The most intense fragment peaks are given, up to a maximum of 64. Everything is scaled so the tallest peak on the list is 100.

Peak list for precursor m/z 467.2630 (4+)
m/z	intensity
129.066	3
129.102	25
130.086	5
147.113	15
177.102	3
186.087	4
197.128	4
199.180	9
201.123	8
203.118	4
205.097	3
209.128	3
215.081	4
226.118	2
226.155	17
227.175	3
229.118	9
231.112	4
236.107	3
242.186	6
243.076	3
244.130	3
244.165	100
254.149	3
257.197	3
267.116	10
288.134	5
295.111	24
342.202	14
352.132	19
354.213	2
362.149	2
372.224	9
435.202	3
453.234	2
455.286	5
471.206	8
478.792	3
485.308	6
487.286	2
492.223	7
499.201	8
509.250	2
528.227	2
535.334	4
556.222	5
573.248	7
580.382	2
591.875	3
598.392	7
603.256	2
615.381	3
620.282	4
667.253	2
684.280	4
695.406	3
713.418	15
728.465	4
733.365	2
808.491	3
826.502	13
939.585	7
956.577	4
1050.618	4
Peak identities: 147.11 y1, 244.17 y2, 487.29 y4, 615.38 y5, 728.47 y6, 956.58 y8, 478.79 y8++, 535.33 y9++, 591.88 y10++, 295.11 b2, 352.13 b3, 499.20 b4, 556.22 b5, 684.28 b6, 129.10 y1-H2O, 130.09 y1-NH3, 226.16 y2-H2O, 231.11 b2-CH4SO, 288.13 b3-CH4SO, 435.20 b4-CH4SO, 492.22 b5-CH4SO, 620.28 b6-CH4SO, 667.25 b6-NH3, 733.37 b7-CH4SO, 267.12 a2, 471.21 a4, 528.23 a5, 177.10 int FG-CO, 186.09 int GQ, 199.18 int LI-CO, 201.12 int ID-CO, 205.10 int FG, 227.18 int LI, 229.12 int ID, 242.19 int LK, 244.13 int KD, 257.20 int KK, 342.20 int LID, 372.22 int KKD, 455.29 int LIDI, 485.31 int LKKD
Call: M[+15.9949]FGFGQLIDILKKDPK - 99%
PTMs: oxidation on M1 | Formula: C87H140N20O23S | Monoisotopic mass: 1865.0121 Da | Precursor error: +5.8 ppm | Share of listed intensity explained: 79% | Bonds covered: 12 of 15 | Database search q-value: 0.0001 | Neutral mass: 1865.023 Da | Order not fixed by the main ion series: M1-F2, D9-I10, K13-D14

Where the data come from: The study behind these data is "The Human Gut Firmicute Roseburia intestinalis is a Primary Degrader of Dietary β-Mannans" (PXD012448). Species sampled: Roseburia intestinalis L1-82. The sample: strain: L1-82; genome: PRJNA30005; medium: YCFA with 0.5% glucose; time: mid-exponential phase. Protease for the digest: trypsin. Recorded with HCD fragmentation (instrument: Q Exactive).